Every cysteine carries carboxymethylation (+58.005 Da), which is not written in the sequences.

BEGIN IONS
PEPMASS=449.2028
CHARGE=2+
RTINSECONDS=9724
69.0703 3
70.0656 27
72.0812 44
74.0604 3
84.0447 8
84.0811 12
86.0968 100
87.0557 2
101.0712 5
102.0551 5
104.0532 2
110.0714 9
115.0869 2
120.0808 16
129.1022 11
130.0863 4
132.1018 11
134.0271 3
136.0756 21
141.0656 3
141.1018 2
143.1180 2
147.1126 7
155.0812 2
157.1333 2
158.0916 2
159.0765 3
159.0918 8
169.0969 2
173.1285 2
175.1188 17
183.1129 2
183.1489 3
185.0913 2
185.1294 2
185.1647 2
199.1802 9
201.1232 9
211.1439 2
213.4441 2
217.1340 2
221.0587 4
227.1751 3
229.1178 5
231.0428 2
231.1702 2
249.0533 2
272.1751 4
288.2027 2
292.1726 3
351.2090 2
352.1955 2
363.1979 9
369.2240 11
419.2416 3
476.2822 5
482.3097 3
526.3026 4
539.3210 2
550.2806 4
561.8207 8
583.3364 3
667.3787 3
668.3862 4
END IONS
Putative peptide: CSVMMIR
How sure: highly likely
Molecular formula: C35H64N10O11S3 | Calculated monoisotopic mass: 896.3918 Da | Matched intensity: 40% | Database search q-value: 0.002 | Residues whose order the peaks leave open: C1-S2
Annotation: L/I immonium (86.10); V immonium (72.08); y1 (175.12); y4 (550.28); a2 (221.06); a1 (134.03); y3 (419.24); b2-H2O (231.04); y1-NH3 (158.09); M immonium (104.05); b2 (249.05); y2 (288.20)

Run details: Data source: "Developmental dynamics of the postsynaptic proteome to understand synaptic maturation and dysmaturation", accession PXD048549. The study's record names Callithrix jacchus and Mus musculus. Sample conditions: health: normal; time: adult; extract: postsynaptic density fraction. Enzyme: trypsin. How were the spectra acquired? On Q Exactive HF-X, using HCD.